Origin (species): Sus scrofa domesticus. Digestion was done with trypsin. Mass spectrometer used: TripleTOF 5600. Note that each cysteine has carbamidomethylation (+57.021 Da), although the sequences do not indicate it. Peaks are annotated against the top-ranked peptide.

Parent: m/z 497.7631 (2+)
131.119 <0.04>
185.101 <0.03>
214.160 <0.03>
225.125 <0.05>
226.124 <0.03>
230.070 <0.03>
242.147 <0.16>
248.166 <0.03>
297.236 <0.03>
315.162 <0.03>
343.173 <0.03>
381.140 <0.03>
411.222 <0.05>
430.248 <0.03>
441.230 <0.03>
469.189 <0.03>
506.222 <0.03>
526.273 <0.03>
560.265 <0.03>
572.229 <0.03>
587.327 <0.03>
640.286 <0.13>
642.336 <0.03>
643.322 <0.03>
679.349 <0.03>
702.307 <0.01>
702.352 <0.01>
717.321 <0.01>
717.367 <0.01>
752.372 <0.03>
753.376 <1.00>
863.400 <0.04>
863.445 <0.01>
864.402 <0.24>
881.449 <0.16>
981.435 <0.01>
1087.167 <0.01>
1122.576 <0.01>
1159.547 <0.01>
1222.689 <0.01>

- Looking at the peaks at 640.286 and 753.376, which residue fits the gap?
  Gap of 113.090 observed, consistent with residue mass 113.084 for leucine or isoleucine (L/I).

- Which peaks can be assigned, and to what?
  - 225.125: b2-17
- 242.147: b2
- 411.222: y3
- 441.230: y7^2
- 506.222: int(LNDY)
- 640.286: y5
- 753.376: y6
- 864.402: y7-17
- 881.449: y7

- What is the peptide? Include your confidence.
  #1 IQLNDYTK, probability 90%